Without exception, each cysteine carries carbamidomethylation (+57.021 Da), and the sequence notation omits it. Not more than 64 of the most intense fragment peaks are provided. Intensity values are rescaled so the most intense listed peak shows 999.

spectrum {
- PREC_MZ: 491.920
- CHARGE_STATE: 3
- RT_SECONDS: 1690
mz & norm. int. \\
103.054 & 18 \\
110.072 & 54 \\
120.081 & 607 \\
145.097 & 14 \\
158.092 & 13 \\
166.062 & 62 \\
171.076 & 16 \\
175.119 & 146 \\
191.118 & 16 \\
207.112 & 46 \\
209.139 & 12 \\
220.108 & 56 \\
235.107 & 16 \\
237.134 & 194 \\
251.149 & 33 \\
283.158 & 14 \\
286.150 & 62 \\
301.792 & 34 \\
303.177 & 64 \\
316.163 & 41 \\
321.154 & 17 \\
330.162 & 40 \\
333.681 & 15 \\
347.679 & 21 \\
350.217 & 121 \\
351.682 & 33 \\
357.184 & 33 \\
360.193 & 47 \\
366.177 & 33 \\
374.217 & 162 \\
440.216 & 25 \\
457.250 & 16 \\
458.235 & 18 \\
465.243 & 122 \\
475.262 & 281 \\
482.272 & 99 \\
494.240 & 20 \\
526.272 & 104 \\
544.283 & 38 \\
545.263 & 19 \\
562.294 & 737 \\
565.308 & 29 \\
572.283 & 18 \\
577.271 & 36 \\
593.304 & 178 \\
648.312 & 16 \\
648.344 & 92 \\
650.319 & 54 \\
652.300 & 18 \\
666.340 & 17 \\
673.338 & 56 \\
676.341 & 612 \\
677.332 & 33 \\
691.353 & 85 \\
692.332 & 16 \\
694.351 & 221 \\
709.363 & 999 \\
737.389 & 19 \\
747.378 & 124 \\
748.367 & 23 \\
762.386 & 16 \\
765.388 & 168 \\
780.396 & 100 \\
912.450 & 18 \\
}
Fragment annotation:
175.119 → y1 +R
303.177 → y2 +Q
374.217 → y3 +A
475.262 → y4 +T
562.294 → y5 +S
709.363 → y6 +F
780.396 → y7 +A
237.134 → b2 +VH
350.217 → b3 +I
465.243 → b4 +D
593.304 → b5 +Q
694.351 → b6 +T
347.679 → b6++
765.388 → b7 +A
912.450 → b8 +F
650.319 → b12++
158.092 → y1-NH3
286.150 → y2-NH3
357.184 → y3-NH3
457.250 → y4-H2O
458.235 → y4-NH3
544.283 → y5-H2O
545.263 → y5-NH3
691.353 → y6-H2O
692.332 → y6-NH3
762.386 → y7-H2O
676.341 → b6-H2O
747.378 → b7-H2O
748.367 → b7-NH3
209.139 → a2
565.308 → a5
737.389 → a7
207.112 → FS-CO internal
235.107 → FS internal
251.149 → HI internal
366.177 → HID internal
110.072 → H immonium
120.081 → F immonium
Peptide: VHIDQTAFSTAQR
Confidence: 0.99
Modified residues: none
Elemental formula: C63H100N20O21
Theoretical neutral mass: 1472.7372 Da
Explained intensity: 85%
Bonds covered: 11 of 12
Protein: 7alpha-cephem-methoxylase P8 chain (SMACR_02342, A0A8S8ZXA4)
Measured neutral mass: 1472.738 Da

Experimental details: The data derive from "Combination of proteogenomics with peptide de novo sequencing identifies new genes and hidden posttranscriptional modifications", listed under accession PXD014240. The analysed material came from Sordaria macrospora. Experimental condition: strain: R19027 (wild type); genotype: wild type; genome: PRJNA391581; material: mycelium; time: 7 days; medium: BMM liquid medium; method: trypsin digestion, pH 8. Proteolysis was carried out with trypsin.